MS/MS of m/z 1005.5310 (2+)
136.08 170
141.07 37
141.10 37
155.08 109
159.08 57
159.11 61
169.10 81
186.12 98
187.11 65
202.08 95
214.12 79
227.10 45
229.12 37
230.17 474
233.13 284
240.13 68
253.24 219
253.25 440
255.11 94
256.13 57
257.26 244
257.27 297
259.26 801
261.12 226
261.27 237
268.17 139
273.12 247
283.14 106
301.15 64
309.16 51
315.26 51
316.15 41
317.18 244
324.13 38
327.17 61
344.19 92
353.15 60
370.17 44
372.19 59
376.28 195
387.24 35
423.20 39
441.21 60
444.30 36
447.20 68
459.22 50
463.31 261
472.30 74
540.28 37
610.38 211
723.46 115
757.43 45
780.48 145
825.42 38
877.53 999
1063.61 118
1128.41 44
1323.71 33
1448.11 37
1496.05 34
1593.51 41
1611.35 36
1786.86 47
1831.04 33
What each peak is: y1 +K(tmt) = 376.28, y2 +S = 463.31, y3 +F = 610.38, y4 +L = 723.46, y5 +G = 780.48, y6 +P = 877.53, y7 +W = 1063.61, b2 +AS = 159.08, b3 +N = 273.12, b4 +V = 372.19, b5 +S = 459.22, b2-H2O = 141.07, b3-H2O = 255.11, b5-H2O = 441.21, b6-H2O = 540.28, a4 = 344.19, PGL internal = 268.17, SNV-H2O internal = 283.14, SNV internal = 301.15, SVE internal = 316.15, PYW internal = 447.20, imm. Y = 136.08, cleaved tag = 230.17
Peptide: ASNVSVEPYWPGLFSK(tmt)
Certainty: 0.99
Close rivals: nothing close
Mods: a TMT 6/10/11-plex tag on K16
Elemental formula: C92[13C]4H141N20[15N]O26
Monoisotopic mass: 2009.0461 Da
Mass error: +0.7 ppm
Explained intensity: 45%
Bonds covered: 11 of 15
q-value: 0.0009
Organism: Mytilus galloprovincialis
Order not fixed by the main ion series: A1-S2, V6-Y9

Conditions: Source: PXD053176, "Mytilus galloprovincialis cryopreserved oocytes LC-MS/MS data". The sample comes from Mytilus galloprovincialis. The sample: material: oocytes; multiplexed conditions: seawater control, DMSO 1.5 M, ethylene glycol 1.5 M, each cryoprotectant with flash freezing or monitored slow freezing; fraction: 5. Peptides were generated by digestion with trypsin. Data acquired on LTQ Orbitrap Elite.